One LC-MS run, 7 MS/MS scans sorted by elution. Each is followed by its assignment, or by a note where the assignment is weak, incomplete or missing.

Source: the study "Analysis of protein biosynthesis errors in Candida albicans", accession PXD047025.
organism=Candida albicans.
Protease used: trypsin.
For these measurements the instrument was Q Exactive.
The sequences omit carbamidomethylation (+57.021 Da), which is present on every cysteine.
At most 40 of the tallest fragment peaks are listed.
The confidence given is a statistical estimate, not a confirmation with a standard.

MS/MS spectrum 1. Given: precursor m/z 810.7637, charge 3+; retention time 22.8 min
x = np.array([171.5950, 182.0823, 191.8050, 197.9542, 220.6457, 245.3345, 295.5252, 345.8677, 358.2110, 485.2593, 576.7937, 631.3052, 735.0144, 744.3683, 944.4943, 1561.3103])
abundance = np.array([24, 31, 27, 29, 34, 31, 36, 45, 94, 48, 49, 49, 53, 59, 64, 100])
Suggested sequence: IDVVDQAKIDEFLLSLDGTPNK (tentative)
Ion assignments:
358.2110  y3
631.3052  y6
944.4943  y9

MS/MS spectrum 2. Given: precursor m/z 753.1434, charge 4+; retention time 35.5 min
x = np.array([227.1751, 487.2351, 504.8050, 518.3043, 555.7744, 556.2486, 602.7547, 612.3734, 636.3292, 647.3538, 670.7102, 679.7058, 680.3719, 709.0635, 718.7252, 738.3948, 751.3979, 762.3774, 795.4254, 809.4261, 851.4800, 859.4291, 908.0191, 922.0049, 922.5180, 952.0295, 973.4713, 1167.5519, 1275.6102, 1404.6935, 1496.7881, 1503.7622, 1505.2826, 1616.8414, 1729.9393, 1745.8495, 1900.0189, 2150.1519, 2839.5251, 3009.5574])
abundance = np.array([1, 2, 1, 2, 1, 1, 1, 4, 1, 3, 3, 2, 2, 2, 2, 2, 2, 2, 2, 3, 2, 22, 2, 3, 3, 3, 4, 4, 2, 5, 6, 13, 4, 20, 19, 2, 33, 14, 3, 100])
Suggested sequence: VGDRGALGRTSGNYVIIIGHNPDENKTR (fairly confident)
Ion assignments:
227.1751  II internal
487.2351  y8^2
518.3043  y4
555.7744  y9^2
647.3538  y5
679.7058  b20^3
762.3774  y6
859.4291  y7
922.0049  b18^2
973.4713  y8
1167.5519  y10
1404.6935  b14
1503.7622  b15
1505.2826  parent^2
1616.8414  b16
1729.9393  b17
1900.0189  b19
3009.5574  parent

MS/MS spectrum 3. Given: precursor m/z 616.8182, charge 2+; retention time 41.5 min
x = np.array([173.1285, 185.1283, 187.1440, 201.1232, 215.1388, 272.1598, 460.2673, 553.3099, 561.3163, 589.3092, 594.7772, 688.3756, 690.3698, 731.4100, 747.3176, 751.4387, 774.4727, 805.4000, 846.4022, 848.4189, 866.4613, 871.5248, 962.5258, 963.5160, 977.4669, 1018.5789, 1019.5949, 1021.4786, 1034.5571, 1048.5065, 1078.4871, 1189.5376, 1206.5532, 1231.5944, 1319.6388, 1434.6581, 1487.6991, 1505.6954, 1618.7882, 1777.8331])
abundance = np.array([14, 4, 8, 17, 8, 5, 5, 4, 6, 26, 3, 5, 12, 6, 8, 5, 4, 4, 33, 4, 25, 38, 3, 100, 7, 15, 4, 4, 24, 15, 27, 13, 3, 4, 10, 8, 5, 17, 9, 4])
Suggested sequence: AIAMDGTEGLVR (fairly confident)
Ion assignments:
185.1283  b2
731.4100  y7
977.4669  y9
1048.5065  y10

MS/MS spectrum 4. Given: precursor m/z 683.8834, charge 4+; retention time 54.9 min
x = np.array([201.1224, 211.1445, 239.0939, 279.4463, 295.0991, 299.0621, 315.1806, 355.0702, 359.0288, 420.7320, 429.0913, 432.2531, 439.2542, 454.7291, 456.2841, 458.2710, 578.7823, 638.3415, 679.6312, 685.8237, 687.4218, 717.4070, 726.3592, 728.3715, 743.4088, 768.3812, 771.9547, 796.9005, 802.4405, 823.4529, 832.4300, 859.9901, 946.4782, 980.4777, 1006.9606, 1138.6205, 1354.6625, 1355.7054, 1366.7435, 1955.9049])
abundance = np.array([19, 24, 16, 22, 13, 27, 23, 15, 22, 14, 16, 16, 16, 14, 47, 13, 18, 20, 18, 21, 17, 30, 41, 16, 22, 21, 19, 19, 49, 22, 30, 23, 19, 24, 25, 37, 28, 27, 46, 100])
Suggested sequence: STDRLGLPIGQHISIGATIDGKEVVR (fairly confident)
Ion assignments:
420.7320  b8^2
456.2841  KEVV internal
458.2710  y8^2
638.3415  b12^2
679.6312  parent-NH3^4
687.4218  y6
743.4088  b7
802.4405  y7
823.4529  b16^2
1138.6205  b11

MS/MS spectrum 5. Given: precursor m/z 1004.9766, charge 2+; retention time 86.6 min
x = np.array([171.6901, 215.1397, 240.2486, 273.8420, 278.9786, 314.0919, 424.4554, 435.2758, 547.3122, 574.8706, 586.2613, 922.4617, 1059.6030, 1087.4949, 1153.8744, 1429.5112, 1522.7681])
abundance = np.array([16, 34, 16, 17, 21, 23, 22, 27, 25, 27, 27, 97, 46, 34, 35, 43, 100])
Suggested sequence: IEEDPFENLSDVADLFR (tentative)
Ion assignments:
215.1397  a2
435.2758  y3
922.4617  y8
1087.4949  b9
1522.7681  y13

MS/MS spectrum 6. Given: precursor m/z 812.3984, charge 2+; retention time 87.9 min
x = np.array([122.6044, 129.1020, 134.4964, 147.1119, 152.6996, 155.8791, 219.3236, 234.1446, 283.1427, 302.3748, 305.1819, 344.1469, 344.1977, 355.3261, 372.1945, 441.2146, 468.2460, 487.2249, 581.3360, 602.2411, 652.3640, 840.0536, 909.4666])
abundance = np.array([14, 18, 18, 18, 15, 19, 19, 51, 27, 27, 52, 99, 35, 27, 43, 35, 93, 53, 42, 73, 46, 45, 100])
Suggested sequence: [-17.0265]-QFIDDLEQALYASK (confident)
Ion assignments:
129.1020  y1-H2O
147.1119  y1
234.1446  y2
305.1819  y3
344.1469  IDD internal
344.1977  a3
372.1945  b3
468.2460  y4
487.2249  b4
581.3360  y5
602.2411  b5
652.3640  y6
909.4666  y8

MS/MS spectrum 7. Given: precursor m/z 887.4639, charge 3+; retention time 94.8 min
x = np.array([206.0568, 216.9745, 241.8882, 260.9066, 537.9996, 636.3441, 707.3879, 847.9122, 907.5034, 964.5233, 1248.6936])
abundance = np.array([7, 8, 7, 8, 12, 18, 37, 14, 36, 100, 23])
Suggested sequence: TADLAAGQWVAISGAGGGLGSLAVQYAR (tentative)
Ion assignments:
636.3441  y5
707.3879  y6
907.5034  y8
964.5233  y9